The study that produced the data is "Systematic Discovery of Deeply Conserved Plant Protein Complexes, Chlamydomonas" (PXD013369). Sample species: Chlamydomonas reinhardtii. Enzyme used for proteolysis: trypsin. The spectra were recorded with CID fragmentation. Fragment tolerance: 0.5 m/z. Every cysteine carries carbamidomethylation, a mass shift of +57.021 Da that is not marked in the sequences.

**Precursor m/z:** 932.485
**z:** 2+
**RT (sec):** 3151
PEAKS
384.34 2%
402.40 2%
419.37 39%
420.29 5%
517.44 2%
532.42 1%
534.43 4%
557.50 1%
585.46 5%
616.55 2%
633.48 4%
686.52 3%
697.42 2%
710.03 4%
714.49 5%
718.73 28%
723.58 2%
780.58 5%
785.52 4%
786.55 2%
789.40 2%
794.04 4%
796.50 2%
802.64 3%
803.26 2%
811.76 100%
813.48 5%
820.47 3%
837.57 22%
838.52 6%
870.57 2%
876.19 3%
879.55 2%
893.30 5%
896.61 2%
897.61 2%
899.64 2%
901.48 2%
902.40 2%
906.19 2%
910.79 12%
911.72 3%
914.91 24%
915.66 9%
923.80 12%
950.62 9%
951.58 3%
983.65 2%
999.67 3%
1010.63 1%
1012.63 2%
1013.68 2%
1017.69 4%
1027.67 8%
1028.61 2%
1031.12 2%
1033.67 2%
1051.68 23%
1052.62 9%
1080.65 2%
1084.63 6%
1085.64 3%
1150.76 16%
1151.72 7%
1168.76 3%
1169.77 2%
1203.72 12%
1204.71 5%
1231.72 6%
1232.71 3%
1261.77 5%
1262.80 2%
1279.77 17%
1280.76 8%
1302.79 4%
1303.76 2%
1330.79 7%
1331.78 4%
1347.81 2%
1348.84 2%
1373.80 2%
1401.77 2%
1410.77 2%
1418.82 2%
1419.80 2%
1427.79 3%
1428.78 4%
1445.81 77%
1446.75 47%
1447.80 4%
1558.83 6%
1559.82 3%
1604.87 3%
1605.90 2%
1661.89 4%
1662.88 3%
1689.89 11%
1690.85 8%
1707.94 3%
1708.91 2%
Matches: {"LEGEREVTLGFVDLMR": "99%"}
Mods: none; Chemical formula: C81H134N22O26S; Calculated monoisotopic mass: 1862.9560 Da; Backbone bonds with an ion: 14 of 15; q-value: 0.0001; Protein match: Ribulose bisphosphate carboxylase large chain (rbcL, P00877); Position in protein: 335-350; Neutral mass: 1862.955 Da; Stretches of unproven order: G3-E4
Annotation:
y3: 419.37
y3 13C: 420.29
y4: 534.43
b5: 585.46
y5: 633.48
a6: 686.52
b6-NH3: 697.42
b6: 714.49
y12++: 718.73
y6: 780.58
a7: 785.52
b7-NH3: 796.50
y14++: 811.76
b7: 813.48
y7-NH3: 820.47
y7: 837.57
y7 13C: 838.52
y15++: 876.19
b8-H2O: 896.61
precursor-H2O++: 923.80
y8: 950.62
y8 13C: 951.58
a9: 999.67
b9: 1027.67
b9 13C: 1028.61
y9: 1051.68
y9 13C: 1052.62
b10: 1084.63
b10 13C: 1085.64
y10: 1150.76
y10 13C: 1151.72
a11: 1203.72
b11: 1231.72
b11 13C: 1232.71
y11-H2O: 1261.77
y11: 1279.77
y11 13C: 1280.76
a12: 1302.79
b12: 1330.79
b12 13C: 1331.78
y12-NH3: 1418.82
y12-NH3 13C: 1419.80
b13-H2O: 1427.79
b13-NH3: 1428.78
b13: 1445.81
b13 13C: 1446.75
b14: 1558.83
b14 13C: 1559.82
y14-NH3: 1604.87
y14-NH3 13C: 1605.90
b15: 1689.89
b15 13C: 1690.85